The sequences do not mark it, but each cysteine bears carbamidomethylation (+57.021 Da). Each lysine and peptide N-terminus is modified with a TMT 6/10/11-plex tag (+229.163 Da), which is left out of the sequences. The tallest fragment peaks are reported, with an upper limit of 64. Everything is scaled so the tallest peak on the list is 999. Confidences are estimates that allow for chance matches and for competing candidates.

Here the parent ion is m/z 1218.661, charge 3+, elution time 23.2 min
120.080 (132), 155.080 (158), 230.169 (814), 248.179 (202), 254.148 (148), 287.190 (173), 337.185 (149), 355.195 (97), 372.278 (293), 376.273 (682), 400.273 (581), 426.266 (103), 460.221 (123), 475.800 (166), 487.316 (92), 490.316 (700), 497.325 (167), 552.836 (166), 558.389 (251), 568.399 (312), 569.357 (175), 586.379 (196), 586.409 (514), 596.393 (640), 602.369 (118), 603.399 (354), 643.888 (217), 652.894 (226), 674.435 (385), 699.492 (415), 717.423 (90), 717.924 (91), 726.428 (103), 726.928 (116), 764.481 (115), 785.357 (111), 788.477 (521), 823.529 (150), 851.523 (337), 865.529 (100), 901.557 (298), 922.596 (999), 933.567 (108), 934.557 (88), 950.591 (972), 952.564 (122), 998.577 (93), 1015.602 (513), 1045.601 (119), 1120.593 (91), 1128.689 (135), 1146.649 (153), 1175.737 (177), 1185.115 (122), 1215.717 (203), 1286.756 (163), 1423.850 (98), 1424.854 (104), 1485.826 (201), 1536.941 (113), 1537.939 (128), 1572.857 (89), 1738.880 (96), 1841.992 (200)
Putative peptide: RTVPPAVPGVTFLSGGQSEEEASINLNAINK
Conf.: almost certain, 99%
Modifications: only the fixed ones
Theoretical neutral mass: 3652.9830 Da
Matched intensity: 62%
Backbone bonds with an ion: 18 of 30
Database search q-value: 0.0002
Interpreted peaks: y1 at 376.273 | y2 at 490.316 | y3 at 603.399 | y4 at 674.435 | y5 at 788.477 | y6 at 901.557 | y7 at 1015.602 | y8 at 1128.689 | y9 at 1215.717 | y10 at 1286.756 | b2 at 487.316 | b3 at 586.379 | b6 at 851.523 | b6 2+ at 426.266 | b7 at 950.591 | b7 2+ at 475.800 | b9 2+ at 552.836 | b10 2+ at 602.369 | b11 2+ at 652.894 | b12 2+ at 726.428 | y7-NH3 at 998.577 | b3-NH3 at 569.357 | b7-NH3 at 933.567 | b12-H2O 2+ at 717.423 | a3 at 558.389 | a6 at 823.529 | a7 at 922.596 | int PG at 155.080 | int VPG at 254.148 | int PGVT at 355.195 | immonium F at 120.080 | tag ion at 230.169 | b12-H2O 2+ isotope at 717.924 | b12 2+ isotope at 726.928

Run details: They suggest casein labelled with tandem mass tags (TMT) and measured in four runs, possibly as a method or standard test. The enzyme used for digestion was trypsin. Fragmentation method: HCD.